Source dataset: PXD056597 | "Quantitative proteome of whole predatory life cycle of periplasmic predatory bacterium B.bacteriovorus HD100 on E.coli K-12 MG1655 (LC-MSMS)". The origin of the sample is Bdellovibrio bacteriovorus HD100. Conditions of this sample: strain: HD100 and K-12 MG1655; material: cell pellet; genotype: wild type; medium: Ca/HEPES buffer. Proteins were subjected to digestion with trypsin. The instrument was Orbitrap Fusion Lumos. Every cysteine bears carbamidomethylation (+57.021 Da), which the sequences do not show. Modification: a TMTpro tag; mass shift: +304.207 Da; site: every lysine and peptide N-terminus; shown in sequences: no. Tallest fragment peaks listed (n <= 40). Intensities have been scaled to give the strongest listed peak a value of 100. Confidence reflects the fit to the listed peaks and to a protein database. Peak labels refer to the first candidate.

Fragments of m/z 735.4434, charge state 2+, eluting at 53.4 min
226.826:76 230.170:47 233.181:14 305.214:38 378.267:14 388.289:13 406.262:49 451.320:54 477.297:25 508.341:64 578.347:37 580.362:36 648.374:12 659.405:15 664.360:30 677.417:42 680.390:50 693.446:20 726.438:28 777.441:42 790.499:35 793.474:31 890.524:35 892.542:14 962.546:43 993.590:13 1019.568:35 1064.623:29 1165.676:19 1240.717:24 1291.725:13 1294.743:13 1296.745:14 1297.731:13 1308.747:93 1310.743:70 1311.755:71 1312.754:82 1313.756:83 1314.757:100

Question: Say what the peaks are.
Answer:
451.32  y1+ +K
508.34  y2+ +G
680.39  y4+ +GD
793.47  y5+ +L
892.54  y6+ +V
993.59  y7+ +T
1064.62  y8+ +A
406.26  b1+ +T
477.30  b2+ +A
578.35  b3+ +T
677.42  b4+ +V
790.50  b5+ +L
962.55  b7+ +GD
1019.57  b8+ +G
659.41  b4-H2O+
378.27  a1+
726.44  parent-H2O++
305.21  cleaved tag

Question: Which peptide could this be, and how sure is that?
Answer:
#1 TATVLGDGK: 0.99

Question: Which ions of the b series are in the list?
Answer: b1, b2, b3, b4, b5, b7 and b8.

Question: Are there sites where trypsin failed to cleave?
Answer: Missed cleavages: none.

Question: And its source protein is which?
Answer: GTPase HflX (hflX, Q6MIB6), residues 55 to 63.

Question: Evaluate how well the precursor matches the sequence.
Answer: The deviation from the calculated m/z of 735.4446 is -1.6 ppm.